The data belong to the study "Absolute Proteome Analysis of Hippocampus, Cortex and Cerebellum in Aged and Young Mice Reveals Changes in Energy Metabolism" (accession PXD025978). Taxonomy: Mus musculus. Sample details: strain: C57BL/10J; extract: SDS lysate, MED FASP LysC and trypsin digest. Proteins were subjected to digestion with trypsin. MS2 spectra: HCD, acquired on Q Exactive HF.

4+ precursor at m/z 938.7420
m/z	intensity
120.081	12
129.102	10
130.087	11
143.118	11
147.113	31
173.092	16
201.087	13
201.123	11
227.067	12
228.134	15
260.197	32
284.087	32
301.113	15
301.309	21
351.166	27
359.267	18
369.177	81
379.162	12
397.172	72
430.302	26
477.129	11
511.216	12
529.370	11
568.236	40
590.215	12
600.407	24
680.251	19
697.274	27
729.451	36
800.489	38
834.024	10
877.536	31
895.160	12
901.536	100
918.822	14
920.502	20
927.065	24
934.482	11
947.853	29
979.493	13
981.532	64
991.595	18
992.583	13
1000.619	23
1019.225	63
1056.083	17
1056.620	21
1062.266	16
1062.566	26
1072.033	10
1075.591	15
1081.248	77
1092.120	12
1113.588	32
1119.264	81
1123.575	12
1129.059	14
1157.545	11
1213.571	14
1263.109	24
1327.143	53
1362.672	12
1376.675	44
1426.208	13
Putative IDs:
1. EN(-17.03)GINGELTSADRETAEEVSARIVQVVTAEAVAVLK, 70%
2. another sequence or form, 30%
Measured neutral mass: 3750.939 Da
Interpreted peaks: 901.54 is y9 | 1119.26 is y32+++ | 369.18 is a4 | 1081.25 is y31+++ | 397.17 is b4 | 981.53 is y28+++ | 1019.23 is y29+++ | 1327.14 is b25++ | 1376.68 is b26++ | 568.24 is b6 | 800.49 is y8 | 729.45 is y7 | 260.20 is y2 | 284.09 is b3 | 147.11 is y1 | 877.54 is y17++ | 947.85 is y27+++ | 697.27 is b7 | 430.30 is y4 | 1263.11 is b24++ | 927.07 is y18++ | 600.41 is y6 | 680.25 is b7-NH3 | 359.27 is y3 | 991.60 is y19++ | 173.09 is TA internal | 228.13 is IN internal | 301.11 is NGE internal | 1213.57 is b23++ | 201.09 is AE internal | 1426.21 is b27++ | 227.07 is b2 | 895.16 is y25+++ | 379.16 is b4-H2O | 511.22 is b5 | 934.48 is precursor-NH3++++ | 529.37 is y5 | 201.12 is VT internal | 130.09 is y1-NH3 | 129.10 is y1-H2O